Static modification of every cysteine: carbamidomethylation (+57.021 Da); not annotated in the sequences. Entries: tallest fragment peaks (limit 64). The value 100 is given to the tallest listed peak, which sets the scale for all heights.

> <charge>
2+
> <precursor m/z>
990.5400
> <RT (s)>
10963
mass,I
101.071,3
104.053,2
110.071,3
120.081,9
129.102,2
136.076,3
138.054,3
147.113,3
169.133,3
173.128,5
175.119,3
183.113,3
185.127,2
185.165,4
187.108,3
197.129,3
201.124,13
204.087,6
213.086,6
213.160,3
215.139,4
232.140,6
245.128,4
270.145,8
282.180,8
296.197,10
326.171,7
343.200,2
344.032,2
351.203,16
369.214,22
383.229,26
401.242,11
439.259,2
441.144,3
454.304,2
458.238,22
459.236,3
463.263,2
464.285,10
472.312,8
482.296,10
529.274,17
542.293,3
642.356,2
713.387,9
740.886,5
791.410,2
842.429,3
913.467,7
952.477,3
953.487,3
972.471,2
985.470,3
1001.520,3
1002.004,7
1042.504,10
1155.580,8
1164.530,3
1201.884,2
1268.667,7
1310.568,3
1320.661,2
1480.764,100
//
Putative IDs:
1) LSLSVPDLLEAEALAPEGR - 0.99
Modified residues: none; Elemental formula: C87H146N22O30; Intensity explained: 65%; Bond coverage: 14 of 18; Organism: Homo sapiens; Neutral mass: 1979.065 Da
What each peak is:
y(14) 1480.764
b(4)-H2O 383.229
y(4) 458.238
y(5) 529.274
b(2) 201.124
b(4) 401.242
b(3)-H2O 296.197
b(5)-H2O 482.296
y(10) 1042.504
y(7) 713.387
internal-LAP 282.180
y(11) 1155.580
internal-PDL 326.171
y(12) 1268.667
y(9) 913.467
internal-PD 213.086
y(2) 232.140
y(14)++ 740.886
a(2) 173.128
y(8) 842.429
b(2)-H2O 183.113
internal-VP 197.129
internal-SV 187.108
internal-VP-CO 169.133
y(1) 175.119
y(6) 642.356
internal-AL 185.127

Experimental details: The analysed material came from Homo sapiens. Conditions of this sample: material: formalin-fixed paraffin-embedded tumor tissue; clinical group: diffuse large B-cell lymphoma; mixed: patient tumor and super-SILAC cell line standard; extract: tryptic peptides, strong anion exchange fractionation. Cleaved with trypsin. The spectra were recorded with HCD fragmentation.